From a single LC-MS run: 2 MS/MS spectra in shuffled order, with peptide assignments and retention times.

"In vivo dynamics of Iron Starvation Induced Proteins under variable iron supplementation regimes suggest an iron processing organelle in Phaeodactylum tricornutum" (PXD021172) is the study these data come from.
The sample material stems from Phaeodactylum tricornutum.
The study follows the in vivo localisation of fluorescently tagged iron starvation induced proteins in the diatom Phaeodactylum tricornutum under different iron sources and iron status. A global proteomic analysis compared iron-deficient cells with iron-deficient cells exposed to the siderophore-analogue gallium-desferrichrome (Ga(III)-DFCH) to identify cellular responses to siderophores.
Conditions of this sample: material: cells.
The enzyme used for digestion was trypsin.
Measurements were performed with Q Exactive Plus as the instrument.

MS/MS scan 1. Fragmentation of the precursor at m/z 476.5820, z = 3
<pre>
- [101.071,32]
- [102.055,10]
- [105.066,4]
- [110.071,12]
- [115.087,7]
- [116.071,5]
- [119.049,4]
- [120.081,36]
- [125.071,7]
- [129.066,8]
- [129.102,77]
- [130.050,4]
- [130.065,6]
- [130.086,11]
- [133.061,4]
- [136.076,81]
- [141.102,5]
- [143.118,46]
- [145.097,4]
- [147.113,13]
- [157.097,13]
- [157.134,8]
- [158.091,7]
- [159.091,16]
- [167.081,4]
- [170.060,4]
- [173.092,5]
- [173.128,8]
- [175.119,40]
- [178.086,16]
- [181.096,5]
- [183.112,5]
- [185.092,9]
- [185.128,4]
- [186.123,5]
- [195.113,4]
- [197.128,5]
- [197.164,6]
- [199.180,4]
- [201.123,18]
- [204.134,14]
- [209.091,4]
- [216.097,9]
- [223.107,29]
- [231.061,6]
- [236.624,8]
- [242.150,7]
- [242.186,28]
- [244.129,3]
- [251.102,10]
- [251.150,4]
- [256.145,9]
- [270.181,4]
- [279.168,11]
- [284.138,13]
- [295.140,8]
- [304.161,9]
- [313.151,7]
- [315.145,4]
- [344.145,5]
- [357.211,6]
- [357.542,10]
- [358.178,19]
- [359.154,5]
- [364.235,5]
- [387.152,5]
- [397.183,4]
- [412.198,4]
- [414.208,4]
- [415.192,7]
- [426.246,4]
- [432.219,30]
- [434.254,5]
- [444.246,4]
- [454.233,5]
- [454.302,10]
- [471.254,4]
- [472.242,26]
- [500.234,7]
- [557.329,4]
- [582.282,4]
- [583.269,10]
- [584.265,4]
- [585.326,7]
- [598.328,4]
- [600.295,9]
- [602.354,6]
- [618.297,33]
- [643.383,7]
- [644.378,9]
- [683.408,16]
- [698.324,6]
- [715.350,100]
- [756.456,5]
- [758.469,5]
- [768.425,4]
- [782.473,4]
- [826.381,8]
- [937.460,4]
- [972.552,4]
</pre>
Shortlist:
- IKN[Deamidated]DIQPWQER (0.98)
Fragment assignments: 101.071 is immonium Q; 102.055 is immonium E; 158.091 is y1-NH3; 159.091 is immonium W; 175.119 is y1; 236.624 is b4^2; 242.186 is b2; 304.161 is y2; 344.145 is internal-N[Deamidated]DI; 357.211 is b3; 358.178 is y5^2; 359.154 is internal-KN[Deamidated]D; 412.198 is internal-QPW; 414.208 is y3-H2O; 415.192 is y3-NH3; 432.219 is y3; 444.246 is a4; 454.233 is b4-H2O; 472.242 is b4; 557.329 is a5; 585.326 is b5; 618.297 is y4; 698.324 is y5-NH3; 715.350 is y5; 826.381 is y6-NH3
Retention time: 29.2 min

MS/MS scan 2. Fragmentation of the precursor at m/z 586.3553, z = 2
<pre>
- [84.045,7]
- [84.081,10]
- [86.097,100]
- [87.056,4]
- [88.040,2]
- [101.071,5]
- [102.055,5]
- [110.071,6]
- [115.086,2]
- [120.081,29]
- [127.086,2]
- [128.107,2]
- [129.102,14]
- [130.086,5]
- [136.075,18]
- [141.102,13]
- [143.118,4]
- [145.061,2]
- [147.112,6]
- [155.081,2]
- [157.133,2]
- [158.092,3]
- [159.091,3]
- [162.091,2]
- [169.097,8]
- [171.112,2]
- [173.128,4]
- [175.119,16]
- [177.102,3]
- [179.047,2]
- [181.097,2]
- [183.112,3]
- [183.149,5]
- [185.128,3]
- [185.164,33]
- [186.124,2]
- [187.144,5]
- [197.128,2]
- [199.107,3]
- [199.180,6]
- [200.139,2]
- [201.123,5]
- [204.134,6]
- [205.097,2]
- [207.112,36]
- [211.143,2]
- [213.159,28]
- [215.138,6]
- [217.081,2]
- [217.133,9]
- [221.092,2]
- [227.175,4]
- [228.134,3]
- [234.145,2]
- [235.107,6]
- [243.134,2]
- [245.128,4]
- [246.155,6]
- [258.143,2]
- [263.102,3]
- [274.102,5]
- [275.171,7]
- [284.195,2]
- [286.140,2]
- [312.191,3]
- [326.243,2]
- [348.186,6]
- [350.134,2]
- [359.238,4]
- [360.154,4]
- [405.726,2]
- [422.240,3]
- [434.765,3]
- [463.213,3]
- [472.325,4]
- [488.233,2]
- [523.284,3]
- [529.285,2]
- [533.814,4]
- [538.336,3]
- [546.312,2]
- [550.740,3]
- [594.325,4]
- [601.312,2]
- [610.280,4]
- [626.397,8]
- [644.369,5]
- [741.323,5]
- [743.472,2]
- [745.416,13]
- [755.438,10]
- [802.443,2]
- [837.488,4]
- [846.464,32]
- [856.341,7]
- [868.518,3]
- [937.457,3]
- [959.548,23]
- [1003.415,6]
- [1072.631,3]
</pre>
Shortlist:
- VLITTD[Carbamidomethyl]LLAR (0.90)
Fragment assignments: 86.097 is immonium L/I; 157.133 is internal-LA-CO; 158.092 is y1-NH3; 175.119 is y1; 185.128 is internal-LA; 185.164 is a2; 187.144 is internal-IT-CO; 197.128 is internal-IT-H2O; 199.180 is internal-LI-CO; 213.159 is b2; 215.138 is internal-IT; 227.175 is internal-LI; 246.155 is y2; 258.143 is internal-D[Carbamidomethyl]L-CO; 274.102 is internal-TD[Carbamidomethyl]; 286.140 is internal-D[Carbamidomethyl]L; 326.243 is b3; 359.238 is y3; 472.325 is y4; 488.233 is internal-ITTD[Carbamidomethyl]; 644.369 is y5; 745.416 is y6; 846.464 is y7; 959.548 is y8; 1072.631 is y9
Retention time: 52.3 min